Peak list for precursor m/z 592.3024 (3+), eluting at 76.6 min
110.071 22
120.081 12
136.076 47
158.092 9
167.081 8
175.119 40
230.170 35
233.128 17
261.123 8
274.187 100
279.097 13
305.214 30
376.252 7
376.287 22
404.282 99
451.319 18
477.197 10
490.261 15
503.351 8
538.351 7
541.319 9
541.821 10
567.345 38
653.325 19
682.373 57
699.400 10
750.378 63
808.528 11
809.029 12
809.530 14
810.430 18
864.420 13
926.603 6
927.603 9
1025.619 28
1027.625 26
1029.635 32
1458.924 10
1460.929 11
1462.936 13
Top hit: [TMTpro]-VYDQTNPYTDVR
Match probability: 99%
Modified residues: a TMTpro tag on the N-terminus
Formula: C72[13C]7H120N18[15N]2O26
Calculated monoisotopic mass: 1773.8858 Da
Error: -0.3 ppm
Share of listed intensity explained: 66%
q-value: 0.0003
Protein: Ubiquitin carboxyl-terminal hydrolase 24 (USP24, Q9UPU5)
Protein's organism: Homo sapiens
Observed mass: 1773.885 Da
Order not shown by the fragments: T9-D10
Fragment assignments:
m/z 136.076: Imm-Y
m/z 158.092: y1-17
m/z 175.119: y1
m/z 233.128: int. PY-28
m/z 261.123: int. PY
m/z 274.187: y2
m/z 279.097: int. YD
m/z 305.214: whole tag
m/z 376.287: a1
m/z 404.282: b1
m/z 477.197: int. PYTD
m/z 490.261: y4
m/z 567.345: b2
m/z 653.325: y5
m/z 682.373: b3
m/z 750.378: y6
m/z 810.430: b4
m/z 864.420: y7

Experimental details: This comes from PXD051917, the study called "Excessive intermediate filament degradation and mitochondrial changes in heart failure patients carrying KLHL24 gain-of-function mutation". The sample was prepared from Homo sapiens. Digestion of the proteins employed trypsin. Recorded with HCD fragmentation (instrument: Orbitrap Exploris 480).